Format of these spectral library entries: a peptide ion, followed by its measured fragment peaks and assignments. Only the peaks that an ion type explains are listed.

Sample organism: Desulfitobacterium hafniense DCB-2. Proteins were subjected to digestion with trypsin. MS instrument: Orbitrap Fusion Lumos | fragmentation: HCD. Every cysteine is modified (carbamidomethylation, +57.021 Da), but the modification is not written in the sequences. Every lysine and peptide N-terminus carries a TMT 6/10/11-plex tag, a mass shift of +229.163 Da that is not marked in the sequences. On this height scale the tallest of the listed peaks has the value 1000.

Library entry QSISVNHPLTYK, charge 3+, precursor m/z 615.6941
1201.695 <48> = y8 13C
1200.692 <41> = y8
850.529 <199> = y5
753.476 <116> = y4
645.381 <281> = b4
640.391 <234> = y3
617.386 <106> = a4
558.349 <61> = b3
539.343 <115> = y2
376.278 <1000> = y1
230.172 <352> = whole tag
110.072 <212> = imm H
Chance of being right: 90%

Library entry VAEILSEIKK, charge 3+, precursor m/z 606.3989
1175.782 <99> = y6
1084.651 <59> = b8
1062.699 <171> = y5
971.567 <120> = b7
846.624 <57> = y3
842.524 <62> = b6
755.491 <138> = b5
744.978 <182> = y9 2+
733.538 <114> = y2
709.961 <85> = y8 2+ 13C
709.459 <59> = y8 2+
644.938 <86> = y7 2+
642.406 <225> = b4
588.395 <97> = y6 2+
531.854 <70> = y5 2+
529.322 <335> = b3
501.326 <63> = a3
423.815 <119> = y3 2+
400.278 <119> = b2
376.278 <661> = y1
329.241 <244> = b1
314.173 <49> = int AEI
301.245 <180> = a1
230.171 <1000> = whole tag
Chance of being right: 99%

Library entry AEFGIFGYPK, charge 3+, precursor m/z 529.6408
951.518 <192> = b7
894.496 <107> = b6
866.500 <31> = a6
840.485 <22> = y5
747.427 <448> = b5
729.418 <11> = b5-H2O
719.433 <214> = a5
693.417 <95> = y4
636.395 <37> = y3
634.343 <702> = b4
616.333 <12> = b4-H2O
606.348 <30> = a4
577.321 <126> = b3
549.326 <41> = a3
473.331 <1000> = y2
430.252 <155> = b2
402.257 <40> = a2
376.278 <348> = y1
359.250 <10> = y1-NH3
301.209 <62> = b1
273.214 <36> = a1
237.169 <221> = y2 2+
230.171 <218> = whole tag
205.098 <33> = int FG
177.103 <20> = int FG-CO
136.076 <596> = imm Y
120.081 <439> = imm F
Chance of being right: 99%

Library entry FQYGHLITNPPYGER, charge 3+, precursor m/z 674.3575
1159.616 <94> = y10
1046.531 <248> = y9
1029.512 <19> = y9-NH3
975.530 <35> = b6
933.447 <378> = y8
862.446 <216> = b5
834.451 <118> = a5
832.399 <161> = y7
815.373 <48> = y7-NH3
725.386 <1000> = b4
718.356 <492> = y6
701.330 <181> = y6-NH3
700.345 <39> = y6-H2O
697.392 <36> = a4
668.365 <215> = b3
640.370 <75> = a3
621.303 <180> = y5
604.276 <48> = y5-NH3
586.330 <34> = b8-H2O 2+
544.244 <44> = int PPYGE
524.250 <30> = y4
507.223 <17> = y4-NH3
505.301 <264> = b2
488.269 <97> = b6 2+
477.305 <39> = a2
447.190 <24> = int PYGE
431.727 <563> = b5 2+
415.200 <20> = int PPYG
377.241 <85> = b1
361.185 <34> = y3
359.682 <56> = y6 2+
358.179 <31> = int PPY
349.246 <29> = a1
344.159 <21> = y3-NH3
261.125 <19> = int PY
233.130 <33> = int PY-CO
230.172 <69> = whole tag
227.177 <18> = int LI
216.099 <27> = int TN
199.182 <24> = int LI-CO
195.089 <17> = int GH
175.120 <113> = y1
167.094 <92> = int GH-CO
158.093 <20> = y1-NH3
136.077 <99> = imm Y
110.072 <602> = imm H
Chance of being right: 99%

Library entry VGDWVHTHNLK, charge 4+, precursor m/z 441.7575
1006.538 <36> = b7-H2O
923.501 <53> = b6
841.516 <44> = y5
824.490 <28> = y5-NH3
786.441 <233> = b5
758.446 <68> = a5
740.468 <96> = y4
723.441 <55> = y4-NH3
687.372 <304> = b4
659.377 <99> = a4
603.408 <216> = y3
586.381 <71> = y3-NH3
512.779 <33> = b7 2+
503.774 <43> = b7-H2O 2+
501.291 <1000> = b3
489.792 <24> = y6 2+
489.364 <217> = y2
480.787 <48> = y6-H2O 2+
462.254 <51> = b6 2+
386.264 <116> = b2
376.279 <575> = y1
370.738 <50> = y4 2+
362.224 <28> = y4-NH3 2+
353.159 <32> = int THN
338.185 <24> = int VHT
329.241 <73> = b1
301.246 <46> = a1
252.111 <41> = int HN
239.116 <203> = int HT
237.136 <69> = int VH
230.172 <264> = whole tag
221.105 <62> = int HT-H2O
211.120 <68> = int HT-CO
159.093 <414> = imm W
110.072 <523> = imm H
Chance of being right: 99%